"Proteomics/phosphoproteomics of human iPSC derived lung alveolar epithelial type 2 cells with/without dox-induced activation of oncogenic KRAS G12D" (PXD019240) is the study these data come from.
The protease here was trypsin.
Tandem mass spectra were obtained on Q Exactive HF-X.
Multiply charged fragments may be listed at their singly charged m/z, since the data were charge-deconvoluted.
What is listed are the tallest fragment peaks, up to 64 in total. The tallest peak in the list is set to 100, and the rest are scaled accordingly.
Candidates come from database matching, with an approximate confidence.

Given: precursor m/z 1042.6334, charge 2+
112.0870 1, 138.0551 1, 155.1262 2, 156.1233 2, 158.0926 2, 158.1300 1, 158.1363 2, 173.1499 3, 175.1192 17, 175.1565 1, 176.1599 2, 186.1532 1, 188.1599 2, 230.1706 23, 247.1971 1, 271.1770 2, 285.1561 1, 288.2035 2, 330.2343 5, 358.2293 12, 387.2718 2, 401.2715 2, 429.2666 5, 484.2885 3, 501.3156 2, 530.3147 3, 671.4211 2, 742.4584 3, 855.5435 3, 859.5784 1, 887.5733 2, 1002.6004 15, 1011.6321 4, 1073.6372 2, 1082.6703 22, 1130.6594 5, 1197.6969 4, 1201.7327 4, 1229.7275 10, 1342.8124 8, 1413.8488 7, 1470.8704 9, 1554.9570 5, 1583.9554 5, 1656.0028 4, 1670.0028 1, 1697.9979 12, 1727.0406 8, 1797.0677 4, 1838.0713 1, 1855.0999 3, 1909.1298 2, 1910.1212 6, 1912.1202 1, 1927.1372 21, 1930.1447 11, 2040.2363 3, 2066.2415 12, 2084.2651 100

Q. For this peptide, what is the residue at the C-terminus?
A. Arginine (R)

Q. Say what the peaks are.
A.
- 175.12: y1
- 288.20: y2
- 387.27: y3
- 501.32: y4
- 671.42: y6
- 742.46: y7
- 855.54: y8
- 1011.63: y10
- 1082.67: y11
- 1197.70: y12
- 1554.96: y13
- 1656.00: y14
- 1727.04: y15
- 358.23: b1
- 429.27: b2
- 530.31: b3
- 887.57: b4
- 1002.60: b5
- 1073.64: b6
- 1130.66: b7
- 1229.73: b8
- 1342.81: b9
- 1413.85: b10
- 1470.87: b11
- 1583.96: b12
- 1698.00: b13
- 1797.07: b14
- 158.09: y1-17
- 271.18: y2-17
- 484.29: y4-17
- 330.23: a1
- 401.27: a2
- 859.58: a4
- 1201.73: a8
- 1670.00: a13
- 2084.27: p
- 285.16: int GLN
- 112.09: immonium R-17
- 230.17: whole tag

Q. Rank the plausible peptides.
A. [TMT6plex]-QATK[TMT6plex]DAGVIAGLNVLR (0.99)